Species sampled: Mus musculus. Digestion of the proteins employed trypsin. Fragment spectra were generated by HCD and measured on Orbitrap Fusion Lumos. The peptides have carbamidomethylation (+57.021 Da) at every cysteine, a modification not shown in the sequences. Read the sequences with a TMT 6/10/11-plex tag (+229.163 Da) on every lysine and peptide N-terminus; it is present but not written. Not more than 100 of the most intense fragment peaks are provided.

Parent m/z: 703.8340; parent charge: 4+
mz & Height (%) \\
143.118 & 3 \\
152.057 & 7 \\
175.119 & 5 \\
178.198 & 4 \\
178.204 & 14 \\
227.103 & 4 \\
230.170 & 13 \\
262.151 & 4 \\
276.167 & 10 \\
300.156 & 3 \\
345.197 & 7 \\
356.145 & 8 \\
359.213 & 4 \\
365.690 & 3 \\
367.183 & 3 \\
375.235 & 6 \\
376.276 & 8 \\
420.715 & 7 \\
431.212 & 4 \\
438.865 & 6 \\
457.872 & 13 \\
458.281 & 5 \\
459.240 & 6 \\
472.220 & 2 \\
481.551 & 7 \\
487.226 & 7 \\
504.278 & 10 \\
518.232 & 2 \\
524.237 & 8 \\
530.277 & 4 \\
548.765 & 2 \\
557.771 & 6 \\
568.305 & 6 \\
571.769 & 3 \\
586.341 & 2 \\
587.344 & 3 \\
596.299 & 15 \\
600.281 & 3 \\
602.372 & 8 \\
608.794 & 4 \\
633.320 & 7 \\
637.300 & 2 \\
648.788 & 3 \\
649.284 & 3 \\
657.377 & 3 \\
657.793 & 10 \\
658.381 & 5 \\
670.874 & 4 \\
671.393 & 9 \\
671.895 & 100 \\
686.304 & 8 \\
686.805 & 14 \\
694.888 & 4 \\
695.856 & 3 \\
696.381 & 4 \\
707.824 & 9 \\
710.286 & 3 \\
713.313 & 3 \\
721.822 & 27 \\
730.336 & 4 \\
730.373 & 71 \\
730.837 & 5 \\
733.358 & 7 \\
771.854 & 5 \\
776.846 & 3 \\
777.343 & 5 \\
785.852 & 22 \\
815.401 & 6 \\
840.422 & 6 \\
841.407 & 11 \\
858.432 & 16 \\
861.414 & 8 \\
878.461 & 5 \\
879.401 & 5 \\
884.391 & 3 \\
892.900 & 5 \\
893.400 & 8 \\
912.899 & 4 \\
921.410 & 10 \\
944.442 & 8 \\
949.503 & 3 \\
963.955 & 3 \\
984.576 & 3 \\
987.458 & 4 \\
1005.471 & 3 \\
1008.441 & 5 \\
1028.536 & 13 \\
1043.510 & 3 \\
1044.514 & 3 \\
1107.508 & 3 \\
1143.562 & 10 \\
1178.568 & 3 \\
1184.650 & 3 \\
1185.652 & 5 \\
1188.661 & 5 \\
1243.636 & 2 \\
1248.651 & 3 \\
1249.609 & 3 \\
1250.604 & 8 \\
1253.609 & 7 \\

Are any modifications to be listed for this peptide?
Yes. Modification entry: deamidation on N15.

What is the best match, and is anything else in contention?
{"DNHHQGSHGDGAQVN(+0.98)GIQPEEISR": 0.99}

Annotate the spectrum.
y(1)	175.119
y(2)	262.151
y(3)	375.235
y(4)	504.278
y(5)	633.320
y(6)	730.373
y(6)++	365.690
y(7)	858.432
y(9)	1028.536
y(10)	1143.562
b(1)	345.197
b(2)	459.240
b(3)	596.299
b(4)	733.358
b(4)++	367.183
b(5)	861.414
b(5)++	431.212
b(7)	1005.471
b(8)++	571.769
b(9)++	600.281
b(10)++	657.793
b(10)+++	438.865
b(11)++	686.304
b(11)+++	457.872
b(12)++	721.822
b(12)+++	481.551
b(13)++	785.852
b(13)+++	524.237
b(15)++	892.900
b(16)++	921.410
y(7)-H2O	840.422
y(7)-NH3	841.407
y(7)-H2O++	420.715
b(7)-H2O	987.458
b(10)-H2O++	648.788
b(10)-NH3++	649.284
b(12)-NH3++	713.313
b(13)-H2O++	776.846
b(13)-NH3++	777.343
b(15)-NH3++	884.391
b(16)-NH3++	912.899
a(3)	568.305
internal PE	227.103
internal PEE	356.145
intact tag	230.170
b(15)++ isotope	893.400

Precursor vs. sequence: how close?
Calculated m/z 703.8354 implies an error of -1.9 ppm.

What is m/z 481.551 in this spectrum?
It is b(12)+++ at m/z 481.551: the first 12 residues (DNHHQGSHGDGA), charge 3+.

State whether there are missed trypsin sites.
Zero.